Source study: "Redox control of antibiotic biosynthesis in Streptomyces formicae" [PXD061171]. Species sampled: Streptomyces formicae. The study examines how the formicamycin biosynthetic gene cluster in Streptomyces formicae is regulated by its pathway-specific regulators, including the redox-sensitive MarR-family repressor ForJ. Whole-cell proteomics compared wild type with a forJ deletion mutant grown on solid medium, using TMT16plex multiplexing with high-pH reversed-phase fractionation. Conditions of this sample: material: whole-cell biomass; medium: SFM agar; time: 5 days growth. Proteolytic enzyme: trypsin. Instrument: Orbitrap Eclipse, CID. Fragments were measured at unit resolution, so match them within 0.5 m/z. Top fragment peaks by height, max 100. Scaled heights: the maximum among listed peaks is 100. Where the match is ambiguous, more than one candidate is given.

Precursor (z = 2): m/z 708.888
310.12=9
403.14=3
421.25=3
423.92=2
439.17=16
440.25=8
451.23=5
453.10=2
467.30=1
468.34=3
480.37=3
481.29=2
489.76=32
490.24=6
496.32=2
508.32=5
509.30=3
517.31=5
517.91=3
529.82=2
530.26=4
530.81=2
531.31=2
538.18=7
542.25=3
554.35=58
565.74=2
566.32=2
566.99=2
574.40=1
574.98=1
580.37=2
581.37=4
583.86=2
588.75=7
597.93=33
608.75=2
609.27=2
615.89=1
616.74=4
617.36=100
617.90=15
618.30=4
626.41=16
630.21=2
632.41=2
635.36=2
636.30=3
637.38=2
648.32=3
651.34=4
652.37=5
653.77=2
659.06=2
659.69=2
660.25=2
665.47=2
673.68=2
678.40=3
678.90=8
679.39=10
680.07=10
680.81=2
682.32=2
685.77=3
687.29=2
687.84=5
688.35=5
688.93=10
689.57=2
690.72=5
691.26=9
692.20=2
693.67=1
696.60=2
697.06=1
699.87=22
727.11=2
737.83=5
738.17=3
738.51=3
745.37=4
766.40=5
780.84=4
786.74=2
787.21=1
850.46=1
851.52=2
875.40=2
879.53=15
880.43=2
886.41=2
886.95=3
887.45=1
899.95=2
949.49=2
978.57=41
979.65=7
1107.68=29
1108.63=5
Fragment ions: 310.12: y3+, 439.17: y4+, 538.18: y5+, 651.34: y6+, 468.34: b1+, 581.37: b2+, 652.37: b3+, 766.40: b4+, 879.53: b5+, 978.57: b6+, 1107.68: b7+, 421.25: y4-H2O+, 738.51: a4+, 699.87: parent-H2O++, 880.43: b5+ M+1, 979.65: b6+ M+1, 1108.63: b7+ M+1
Proposed peptide: (tmtpro)-YIANLVESGF
Confidence in the match: high
PTMs: a TMTpro tag on the N-terminus
Calculated mass: 1415.7621 Da
Share of listed intensity explained: 27%
Backbone bonds with an ion: 7 of 9
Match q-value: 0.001
Protein's organism: Streptomyces formicae
Peptide ends: one end was not made by the enzyme
Stretches of unproven order: S8-F10